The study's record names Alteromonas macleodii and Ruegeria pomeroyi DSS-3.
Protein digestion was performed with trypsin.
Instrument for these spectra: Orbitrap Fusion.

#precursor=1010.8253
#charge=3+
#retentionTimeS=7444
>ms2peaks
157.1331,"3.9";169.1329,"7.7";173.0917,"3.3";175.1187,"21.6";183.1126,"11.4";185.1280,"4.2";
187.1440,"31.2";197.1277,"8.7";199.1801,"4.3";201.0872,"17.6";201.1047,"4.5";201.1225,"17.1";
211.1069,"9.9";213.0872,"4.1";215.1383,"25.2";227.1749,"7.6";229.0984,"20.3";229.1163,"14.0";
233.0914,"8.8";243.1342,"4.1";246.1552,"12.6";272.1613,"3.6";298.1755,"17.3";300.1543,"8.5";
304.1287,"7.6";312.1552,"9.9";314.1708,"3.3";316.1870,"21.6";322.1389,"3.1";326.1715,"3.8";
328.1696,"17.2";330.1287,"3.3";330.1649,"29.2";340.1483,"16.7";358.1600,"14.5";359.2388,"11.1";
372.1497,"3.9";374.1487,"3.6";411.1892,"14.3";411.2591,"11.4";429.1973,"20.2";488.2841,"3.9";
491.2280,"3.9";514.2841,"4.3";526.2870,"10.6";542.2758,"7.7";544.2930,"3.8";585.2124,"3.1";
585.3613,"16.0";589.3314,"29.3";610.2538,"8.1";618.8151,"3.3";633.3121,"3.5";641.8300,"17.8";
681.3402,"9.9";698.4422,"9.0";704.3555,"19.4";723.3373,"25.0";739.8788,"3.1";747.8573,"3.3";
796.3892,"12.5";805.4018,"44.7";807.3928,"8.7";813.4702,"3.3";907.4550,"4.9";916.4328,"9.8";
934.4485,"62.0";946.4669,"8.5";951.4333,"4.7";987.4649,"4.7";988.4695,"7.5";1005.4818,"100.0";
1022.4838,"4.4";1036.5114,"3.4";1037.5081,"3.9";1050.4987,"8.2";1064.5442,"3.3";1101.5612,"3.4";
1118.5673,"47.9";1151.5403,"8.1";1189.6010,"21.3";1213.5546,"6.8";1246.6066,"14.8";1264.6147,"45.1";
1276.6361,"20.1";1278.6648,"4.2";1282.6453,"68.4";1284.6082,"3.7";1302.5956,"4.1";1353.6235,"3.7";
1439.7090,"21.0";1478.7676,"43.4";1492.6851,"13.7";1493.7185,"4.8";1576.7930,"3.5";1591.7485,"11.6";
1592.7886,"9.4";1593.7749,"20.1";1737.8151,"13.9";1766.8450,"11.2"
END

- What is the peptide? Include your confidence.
  EVEAIGTNAHELPMVYSALAETDTELAR, probability 0.99

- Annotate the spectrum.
  internal AI-28 (157.1331), internal EA-28 (173.0917), y1 (175.1187), internal AI (185.1280), internal EA (201.0872), internal PM-28 (201.1047), a2 (201.1225), b2-18 (211.1069), internal EL-28 (215.1383), internal PM (229.0984), b2 (229.1163), internal EL (243.1342), y2 (246.1552), internal IGT (272.1613), internal VEA (300.1543), internal YSA-18 (304.1287), internal EAI (314.1708), internal YSA (322.1389), internal PMV (328.1696), a3 (330.1649), b3-18 (340.1483), b3 (358.1600), y3 (359.2388), b4-18 (411.1892), b4 (429.1973), y4 (488.2841), internal PMVY (491.2280), a5 (514.2841), b5 (542.2758), y5 (589.3314), b13(2+) (681.3402), y6 (704.3555), b15(2+) (796.3892), y7 (805.4018), y8-18 (916.4328), y8 (934.4485), y9-18 (987.4649), y9 (1005.4818), b10 (1022.4838), y10 (1118.5673), b11 (1151.5403), y11 (1189.6010), b12-18 (1246.6066), b12 (1264.6147), y12 (1276.6361), y13 (1439.7090), b16-17 (1737.8151), y16 (1766.8450)

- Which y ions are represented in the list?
  y1, y2, y3, y4, y5, y6, y7, y8, y9, y10, y11, y12, y13 and y16.